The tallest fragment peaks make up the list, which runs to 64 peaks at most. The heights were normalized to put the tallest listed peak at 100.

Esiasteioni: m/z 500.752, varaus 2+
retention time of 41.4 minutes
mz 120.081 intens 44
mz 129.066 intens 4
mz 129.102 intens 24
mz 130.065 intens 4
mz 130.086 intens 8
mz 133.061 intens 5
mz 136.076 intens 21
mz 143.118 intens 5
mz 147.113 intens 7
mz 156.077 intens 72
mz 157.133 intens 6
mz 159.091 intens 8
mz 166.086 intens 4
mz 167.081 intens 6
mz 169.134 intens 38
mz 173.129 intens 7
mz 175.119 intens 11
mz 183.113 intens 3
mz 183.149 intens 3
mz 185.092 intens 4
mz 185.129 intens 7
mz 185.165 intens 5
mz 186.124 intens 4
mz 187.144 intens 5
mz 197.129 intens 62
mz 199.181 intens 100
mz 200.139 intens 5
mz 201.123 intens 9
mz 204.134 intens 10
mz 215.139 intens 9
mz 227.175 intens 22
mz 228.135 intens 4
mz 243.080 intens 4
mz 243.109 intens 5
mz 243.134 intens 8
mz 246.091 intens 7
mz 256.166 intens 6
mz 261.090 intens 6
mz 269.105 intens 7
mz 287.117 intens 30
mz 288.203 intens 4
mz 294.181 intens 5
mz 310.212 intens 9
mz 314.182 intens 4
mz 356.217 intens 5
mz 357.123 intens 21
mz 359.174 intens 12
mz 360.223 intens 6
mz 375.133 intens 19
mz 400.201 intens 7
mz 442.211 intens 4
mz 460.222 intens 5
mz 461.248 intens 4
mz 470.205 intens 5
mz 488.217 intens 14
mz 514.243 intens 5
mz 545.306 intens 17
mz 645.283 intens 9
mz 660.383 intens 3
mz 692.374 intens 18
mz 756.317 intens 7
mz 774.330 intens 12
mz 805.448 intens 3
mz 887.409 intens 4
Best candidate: LLEMNLMH (prob. 0.99)
Modified residues: none | Monoisotopic mass: 999.4882 Da | Bond coverage: 7 of 7 | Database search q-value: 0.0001 | Peptide ends: one end was not made by the enzyme | Order taken from the database: none
Peak assignments:
m/z 156.08: y1+
m/z 287.12: y2+
m/z 400.20: y3+
m/z 514.24: y4+
m/z 645.28: y5+
m/z 774.33: y6+
m/z 887.41: y7+
m/z 227.18: b2+
m/z 356.22: b3+
m/z 269.11: y2-H2O+
m/z 756.32: y6-H2O+
m/z 199.18: a2+
m/z 357.12: internal-EMN-H2O
m/z 359.17: internal-MNL
m/z 375.13: internal-EMN
m/z 488.22: internal-LEMN

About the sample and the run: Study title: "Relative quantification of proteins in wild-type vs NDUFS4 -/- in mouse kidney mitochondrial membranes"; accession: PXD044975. Derived from Mus musculus. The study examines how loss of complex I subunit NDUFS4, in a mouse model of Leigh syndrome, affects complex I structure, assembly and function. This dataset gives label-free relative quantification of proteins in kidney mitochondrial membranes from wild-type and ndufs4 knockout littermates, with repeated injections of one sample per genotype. Sample details: material: kidney mitochondrial membranes; genotype: Ndufs4 knockout (-/-); health: Leigh syndrome model; time: age 4-5 weeks. Protease: trypsin. Tandem mass spectra were obtained on Q Exactive HF by means of HCD fragmentation.